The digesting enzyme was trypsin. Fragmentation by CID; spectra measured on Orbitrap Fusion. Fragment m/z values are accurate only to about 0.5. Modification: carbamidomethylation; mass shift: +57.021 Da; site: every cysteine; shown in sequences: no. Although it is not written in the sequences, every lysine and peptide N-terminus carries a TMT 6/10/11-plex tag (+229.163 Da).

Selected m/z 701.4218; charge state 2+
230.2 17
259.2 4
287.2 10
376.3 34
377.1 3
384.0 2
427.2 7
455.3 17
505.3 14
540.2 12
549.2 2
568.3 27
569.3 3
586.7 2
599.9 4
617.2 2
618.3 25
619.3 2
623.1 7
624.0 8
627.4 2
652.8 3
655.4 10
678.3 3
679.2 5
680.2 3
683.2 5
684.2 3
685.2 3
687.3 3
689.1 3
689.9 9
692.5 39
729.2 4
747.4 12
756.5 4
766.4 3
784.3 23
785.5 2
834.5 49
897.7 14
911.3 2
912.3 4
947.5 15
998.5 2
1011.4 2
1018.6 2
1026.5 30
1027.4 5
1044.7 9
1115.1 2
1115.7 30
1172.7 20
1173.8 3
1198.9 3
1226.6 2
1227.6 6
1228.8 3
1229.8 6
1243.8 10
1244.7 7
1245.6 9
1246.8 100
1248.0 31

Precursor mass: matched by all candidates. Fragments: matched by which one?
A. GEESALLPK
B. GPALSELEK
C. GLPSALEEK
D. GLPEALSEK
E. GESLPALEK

It is B, GPALSELEK. The number of matched b and y ions is 5 for A, 16 for B, 8 for C, 6 for D and 9 for E.

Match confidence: confident, 99%
Fragment ions: [(259.2, "a(1)"), (287.2, "b(1)"), (376.3, "y(1)"), (377.1, "y(1) iso1"), (427.2, "a(3)"), (455.3, "b(3)"), (505.3, "y(2)"), (568.3, "b(4)"), (569.3, "b(4) iso1"), (618.3, "y(3)"), (619.3, "y(3) iso1"), (627.4, "a(5)"), (655.4, "b(5)"), (692.5, "p-H2O(2+)"), (747.4, "y(4)"), (756.5, "a(6)"), (766.4, "b(6)-H2O"), (784.3, "b(6)"), (785.5, "b(6) iso1"), (834.5, "y(5)"), (897.7, "b(7)"), (947.5, "y(6)"), (1018.6, "y(7)"), (1026.5, "b(8)"), (1027.4, "b(8) iso1"), (1115.7, "y(8)")]